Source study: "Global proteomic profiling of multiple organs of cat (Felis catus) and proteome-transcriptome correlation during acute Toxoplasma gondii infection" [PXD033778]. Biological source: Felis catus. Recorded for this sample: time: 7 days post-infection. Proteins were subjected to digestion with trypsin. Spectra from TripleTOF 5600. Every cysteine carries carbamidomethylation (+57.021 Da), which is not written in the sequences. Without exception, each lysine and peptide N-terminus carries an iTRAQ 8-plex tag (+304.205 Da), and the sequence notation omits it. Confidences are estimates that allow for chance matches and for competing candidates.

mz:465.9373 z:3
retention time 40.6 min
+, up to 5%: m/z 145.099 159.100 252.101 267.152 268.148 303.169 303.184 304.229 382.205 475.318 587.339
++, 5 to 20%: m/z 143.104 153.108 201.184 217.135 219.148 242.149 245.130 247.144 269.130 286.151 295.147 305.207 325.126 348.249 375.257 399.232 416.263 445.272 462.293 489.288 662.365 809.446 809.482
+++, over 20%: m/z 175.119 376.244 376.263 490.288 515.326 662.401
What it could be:
1) ANPFFVLQR (near certain, 99%)
Modifications: only the fixed ones
Calculated mass: 1394.7977 Da
Error: -5.5 ppm
Bond coverage: 7 of 8
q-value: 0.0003
Protein: TBC1 domain family member 9B (TBC1D9B, A0ABI7ZFV4)
Taxon: Felis catus
Neutral mass: 1394.790 Da
Residues whose order the peaks leave open: L7-Q8
What each peak is:
y1	175.119
internal-PF-CO	217.135
internal-FV-CO	219.148
internal-LQ	242.149
internal-PF	245.130
internal-FV	247.144
y2-NH3	286.151
a1	348.249
b1	376.244
y3-NH3	399.232
y3	416.263
a2	462.293
b2	490.288
y4	515.326
b3	587.339
y5	662.401
y6	809.482